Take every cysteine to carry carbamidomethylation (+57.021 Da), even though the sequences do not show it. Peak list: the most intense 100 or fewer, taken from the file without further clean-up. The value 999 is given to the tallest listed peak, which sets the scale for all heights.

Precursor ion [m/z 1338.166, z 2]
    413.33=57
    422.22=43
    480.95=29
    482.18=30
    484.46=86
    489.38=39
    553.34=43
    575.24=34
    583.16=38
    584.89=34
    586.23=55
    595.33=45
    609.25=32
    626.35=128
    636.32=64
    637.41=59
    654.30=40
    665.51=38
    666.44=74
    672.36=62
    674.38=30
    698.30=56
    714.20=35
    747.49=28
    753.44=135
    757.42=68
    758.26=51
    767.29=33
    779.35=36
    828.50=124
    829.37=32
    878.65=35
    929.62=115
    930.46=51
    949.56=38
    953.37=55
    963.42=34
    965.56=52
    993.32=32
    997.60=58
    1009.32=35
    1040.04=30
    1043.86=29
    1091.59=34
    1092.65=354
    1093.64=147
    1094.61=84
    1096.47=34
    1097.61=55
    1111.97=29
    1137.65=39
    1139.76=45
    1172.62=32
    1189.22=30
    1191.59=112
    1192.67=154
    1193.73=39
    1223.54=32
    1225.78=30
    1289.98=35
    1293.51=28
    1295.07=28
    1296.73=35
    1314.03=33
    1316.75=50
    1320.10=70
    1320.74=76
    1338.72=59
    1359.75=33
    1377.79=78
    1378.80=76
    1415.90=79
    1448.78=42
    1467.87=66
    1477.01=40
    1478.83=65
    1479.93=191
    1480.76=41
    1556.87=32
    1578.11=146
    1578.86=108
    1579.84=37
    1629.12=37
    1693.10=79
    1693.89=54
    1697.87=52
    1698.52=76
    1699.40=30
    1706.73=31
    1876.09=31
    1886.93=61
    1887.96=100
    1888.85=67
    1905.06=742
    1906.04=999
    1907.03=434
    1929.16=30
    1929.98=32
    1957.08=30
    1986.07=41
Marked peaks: 489.38 = y5; 626.35 = y6 +H; 757.42 = y7 +M; 828.50 = y8 +A; 929.62 = y9 +T; 1092.65 = y10 +Y; 1191.59 = y11 +V; 1377.79 = y12 +W; 1478.83 = y13 +T; 1578.11 = y14 +V; 1905.06 = y17 +PDD; 413.33 = b4; 484.46 = b5 +A; 1359.75 = y12-H2O; 1886.93 = y17-H2O; 1887.96 = y17-NH3; 1986.07 = y18-H2O; 553.34 = b6-H2O; 753.44 = b8-H2O; 965.56 = b10-H2O; 829.37 = y8 M+1; 930.46 = y9 M+1; 1093.64 = y10 M+1; 1378.80 = y12 M+1; 1888.85 = y17-NH3 M+1; 1906.04 = y17 M+1
Candidates, best first:
1) AVELASTVPDDVTWVYTAMHGVGTR (99%)
Bonds covered: 13 of 24
Observed mass: 2674.317 Da
Order taken from the database: A1-L4, S6-V8, P9-D11, G21-R25

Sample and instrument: This one is from Cutibacterium granulosum DSM 20700. Enzymatic digestion was performed using trypsin. Instrument and fragmentation method: Orbitrap Fusion Lumos, CID. MS2 resolution: low (0.5 m/z tolerance).